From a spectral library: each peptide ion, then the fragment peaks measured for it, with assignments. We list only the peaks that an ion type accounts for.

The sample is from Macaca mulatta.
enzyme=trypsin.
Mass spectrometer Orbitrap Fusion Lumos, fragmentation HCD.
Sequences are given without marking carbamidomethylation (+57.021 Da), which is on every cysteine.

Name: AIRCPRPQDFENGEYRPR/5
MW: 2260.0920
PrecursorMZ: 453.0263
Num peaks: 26
157.134 5 a2
175.119 5 y1
255.146 3 y2-17
272.172 9 y2
296.173 14 y4^2+
341.230 2 b3
377.712 10 b6^2+
389.205 13 y6^2+
411.246 4 y3-17
437.714 9 y7-17^2+
446.227 40 y7^2+
490.268 13 b8^2+
501.265 2 b4
501.743 17 y8-18^2+
510.749 23 y8^2+
539.269 13 b9-17^2+
547.782 100 b9^2+
574.311 8 y4-17
584.284 6 y9^2+
594.299 2 internal PRPQD
612.804 2 b10-17^2+
613.307 2 b10-17^2+ M+1
621.317 13 b10^2+
641.799 2 y10^2+
685.840 6 b11^2+
760.374 3 y6-17
Confidence: 0.99

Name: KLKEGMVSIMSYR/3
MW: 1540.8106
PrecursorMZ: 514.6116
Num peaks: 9
136.076 86 Imm-Y
175.120 20 y1
371.228 12 internal LKE
425.216 41 y3
556.257 100 y4
669.342 29 y5
687.388 14 b6
756.372 76 y6
855.472 13 b8-18
Confidence: 0.99

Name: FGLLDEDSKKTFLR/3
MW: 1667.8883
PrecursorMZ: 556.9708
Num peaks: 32
143.118 6 internal GL-28
171.113 4 internal GL
175.119 13 y1
177.103 14 a2
199.181 7 internal LL-28
205.098 30 b2
216.135 3 internal SK
227.176 2 internal LL
284.198 3 internal GLL
288.204 4 y2
318.182 19 b3
360.104 3 internal DED
435.272 5 y3
440.272 11 y7^2+
497.789 5 y8^2+
507.948 3 y13^3+
536.321 16 y4
553.303 6 y9-18^2+
562.310 23 y9^2+
619.823 73 y10^2+
664.416 17 y5
667.358 6 y11-18^2+
676.365 100 y11^2+
724.394 3 y12-17^2+
732.907 43 y12^2+
752.407 7 y13-18^2+
761.417 91 y13^2+
792.507 5 y6
879.548 8 y7
994.566 8 y8
1123.612 7 y9
1238.631 14 y10
Confidence: 0.99

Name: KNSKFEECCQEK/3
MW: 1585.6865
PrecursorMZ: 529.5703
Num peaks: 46
133.043 5 Imm-C(cam)
147.113 17 y1
174.087 2 internal NS-28
198.124 4 internal SK-18
202.083 3 internal NS
216.134 7 internal SK
226.119 8 b2-17
243.146 3 b2
249.124 3 internal FE-28
258.110 3 internal QE
258.146 6 y2-18
276.156 9 y2
277.120 6 internal FE
312.169 4 b3-18
313.152 6 b3-17
330.179 8 b3
358.695 2 b6-18^2+
367.696 4 b6^2+
387.192 4 y3-17
404.215 5 y3
432.218 3 b7^2+
441.250 3 b4-17
458.276 6 b4
477.246 5 internal NSKF
523.897 100 parent-17^3+
564.248 15 y4
583.736 3 b9-17^2+
592.249 4 b9^2+
629.267 12 y9^2+
663.776 3 y10-18^2+
664.279 4 y10-18^2+ M+1
672.784 28 y10^2+
712.293 6 b11-17^2+
720.802 10 b11^2+
721.298 26 y11-17^2+
724.278 28 y5
729.806 81 y11^2+
734.380 3 b6
835.307 5 y6-18
836.301 3 y6-17
853.321 33 y6
964.358 6 y7-18
965.345 4 y7-17
982.362 24 y7
1111.415 3 y8-18
1129.432 37 y8
Confidence: 0.99